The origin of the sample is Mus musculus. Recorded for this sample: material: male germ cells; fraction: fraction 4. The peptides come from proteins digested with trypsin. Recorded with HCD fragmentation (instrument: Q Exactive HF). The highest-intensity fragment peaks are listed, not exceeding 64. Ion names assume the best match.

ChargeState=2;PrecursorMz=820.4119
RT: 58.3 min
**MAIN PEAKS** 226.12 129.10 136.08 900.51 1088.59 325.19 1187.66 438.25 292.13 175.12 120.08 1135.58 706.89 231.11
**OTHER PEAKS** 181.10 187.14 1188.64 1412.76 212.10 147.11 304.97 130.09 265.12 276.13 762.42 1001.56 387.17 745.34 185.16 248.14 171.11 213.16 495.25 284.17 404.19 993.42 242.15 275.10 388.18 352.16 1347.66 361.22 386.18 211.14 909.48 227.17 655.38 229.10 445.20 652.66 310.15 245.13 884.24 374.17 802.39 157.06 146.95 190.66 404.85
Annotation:
- 147.11: y1 +K
- 284.17: y2 +H
- 438.25: y4 +PG
- 762.42: y7 +PNL
- 909.48: y8 +F
- 1135.58: y10 +PE
- 276.13: b2 +QF
- 404.19: b3 +Q
- 129.10: y1-H2O
- 130.09: y1-NH3
- 1347.66: y12-NH3
- 386.18: b3-H2O
- 387.17: b3-NH3
- 248.14: a2
- 120.08: imm. F
Sequences that fit: {"QFQTPEFPNLPGHK": "near certain"}
PTMs: none
Molecular formula: C76H110N20O21
Calculated mass: 1638.8154 Da
Explained intensity: 25%